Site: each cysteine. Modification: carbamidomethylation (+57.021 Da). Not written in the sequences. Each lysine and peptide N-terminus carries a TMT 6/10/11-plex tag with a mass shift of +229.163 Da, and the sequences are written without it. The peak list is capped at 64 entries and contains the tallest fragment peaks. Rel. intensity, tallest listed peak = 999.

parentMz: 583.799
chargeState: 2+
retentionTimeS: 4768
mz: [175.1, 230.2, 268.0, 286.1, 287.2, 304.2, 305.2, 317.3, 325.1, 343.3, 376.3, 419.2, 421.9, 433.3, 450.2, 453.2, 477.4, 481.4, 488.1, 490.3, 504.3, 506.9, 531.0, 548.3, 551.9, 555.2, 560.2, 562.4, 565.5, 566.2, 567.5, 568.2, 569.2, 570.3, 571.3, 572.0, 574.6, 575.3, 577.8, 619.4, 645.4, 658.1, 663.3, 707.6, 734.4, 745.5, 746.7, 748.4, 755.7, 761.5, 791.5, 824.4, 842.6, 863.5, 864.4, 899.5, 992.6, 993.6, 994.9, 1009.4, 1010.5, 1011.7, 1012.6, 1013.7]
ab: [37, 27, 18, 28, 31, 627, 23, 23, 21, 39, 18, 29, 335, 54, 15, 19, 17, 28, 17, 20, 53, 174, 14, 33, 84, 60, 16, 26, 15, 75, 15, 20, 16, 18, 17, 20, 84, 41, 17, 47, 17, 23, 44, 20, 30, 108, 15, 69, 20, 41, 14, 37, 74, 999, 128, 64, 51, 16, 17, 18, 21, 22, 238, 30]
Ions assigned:
175.1	y1 +R
304.2	y2 +E
419.2	y3 +D
548.3	y4 +E
824.4	y6 +FE
343.3	b1 +L
619.4	b3 +FE
748.4	b4 +E
863.5	b5 +D
992.6	b6 +E
286.1	y2-18
287.2	y2-17
574.6	prec-18(2+)
864.4	b5+i
993.6	b6+i
Potential peptides:
* LFEEDER, secure, 99%
PTMs: only the fixed ones; Monoisotopic mass: 1165.5818 Da; Bonds covered: 5 of 6; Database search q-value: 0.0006; Protein: PALM2-AKAP2 fusion protein (Pakap, O54931); Protein positions: 389-395

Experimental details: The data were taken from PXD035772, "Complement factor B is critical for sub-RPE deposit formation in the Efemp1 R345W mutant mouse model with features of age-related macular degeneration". The sample under study is from Mus musculus. Proteolysis: trypsin. Instrument: Orbitrap Fusion Lumos, CID. Fragments were measured at unit resolution, so match them within 0.5 m/z.